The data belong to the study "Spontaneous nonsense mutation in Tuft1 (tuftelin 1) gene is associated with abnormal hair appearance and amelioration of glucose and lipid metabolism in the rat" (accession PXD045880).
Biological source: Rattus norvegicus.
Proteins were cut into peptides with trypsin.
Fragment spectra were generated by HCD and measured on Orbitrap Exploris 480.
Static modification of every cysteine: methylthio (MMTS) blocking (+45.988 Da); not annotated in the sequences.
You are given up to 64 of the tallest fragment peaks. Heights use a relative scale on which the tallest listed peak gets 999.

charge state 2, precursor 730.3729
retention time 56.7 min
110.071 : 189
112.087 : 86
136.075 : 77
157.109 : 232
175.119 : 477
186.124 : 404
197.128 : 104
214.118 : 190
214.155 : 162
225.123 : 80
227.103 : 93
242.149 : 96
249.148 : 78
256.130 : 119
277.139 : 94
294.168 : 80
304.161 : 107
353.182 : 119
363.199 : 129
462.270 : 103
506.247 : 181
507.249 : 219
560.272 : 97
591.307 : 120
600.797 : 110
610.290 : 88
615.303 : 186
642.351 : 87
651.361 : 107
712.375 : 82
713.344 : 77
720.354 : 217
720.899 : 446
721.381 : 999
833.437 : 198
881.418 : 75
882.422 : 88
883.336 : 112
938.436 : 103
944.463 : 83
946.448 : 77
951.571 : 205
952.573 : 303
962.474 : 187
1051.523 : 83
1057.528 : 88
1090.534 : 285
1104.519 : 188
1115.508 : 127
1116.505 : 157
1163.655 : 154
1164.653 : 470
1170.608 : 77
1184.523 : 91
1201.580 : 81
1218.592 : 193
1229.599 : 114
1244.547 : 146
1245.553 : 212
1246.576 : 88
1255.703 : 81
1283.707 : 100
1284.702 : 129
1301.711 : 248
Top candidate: QLQQELEEVSTR (prob. 99%)
Modifications: none; Mass error: -0.1 ppm; Organism: Rattus norvegicus; Precursor neutral mass: 1458.731 Da; Order taken from the database: Q1-L2, S10-T11
Marked peaks: 112.087 -> imm R-NH3, 157.109 -> y1-H2O, 175.119 -> y1, 214.155 -> a2, 225.123 -> b2-NH3, 242.149 -> b2, 353.182 -> b3-NH3, 363.199 -> y3, 462.270 -> y4, 591.307 -> y5, 600.797 -> y10-H2O²⁺, 610.290 -> b5-NH3, 720.354 -> y6, 833.437 -> y7, 944.463 -> y8-H2O, 962.474 -> y8, 1090.534 -> y9, 1201.580 -> y10-NH3, 1218.592 -> y10